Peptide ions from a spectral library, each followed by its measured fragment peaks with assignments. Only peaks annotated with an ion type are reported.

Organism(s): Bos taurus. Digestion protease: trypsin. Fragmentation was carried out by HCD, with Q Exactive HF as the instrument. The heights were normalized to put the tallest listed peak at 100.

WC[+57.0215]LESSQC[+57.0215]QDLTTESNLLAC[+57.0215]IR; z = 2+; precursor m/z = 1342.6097
(159.092 26) <immonium W>
(175.119 45) <y1>
(274.122 10) <internal C[+57.0215]L>
(288.203 23) <y2>
(304.112 13) <internal ESS>
(319.123 14) <a2>
(347.117 53) <b2>
(403.163 14) <internal C[+57.0215]LE>
(448.234 74) <y3>
(460.204 22) <b3>
(490.195 6) <internal C[+57.0215]LES>
(519.271 100) <y4>
(561.249 7) <a4>
(589.245 20) <b4>
(632.354 64) <y5>
(745.301 6) <b6-H2O>
(745.437 22) <y6>
(859.483 19) <y7>
(891.356 8) <b7>
(946.514 46) <y8>
(1075.559 31) <y9>
(1176.603 46) <y10>
(1277.657 50) <y11>
(1278.656 61) <y11 13C>
(1294.473 8) <b10>
(1390.753 20) <y12>
(1505.760 17) <y13>
(1506.761 28) <y13 13C>
(1633.817 18) <y14>
(1634.821 25) <y14 13C>
(1793.864 20) <y15>
(1904.879 6) <y16-NH3>
(1921.892 5) <y16>
(2008.915 8) <y17>
(2095.948 14) <y18>
Confidence in the match: 99%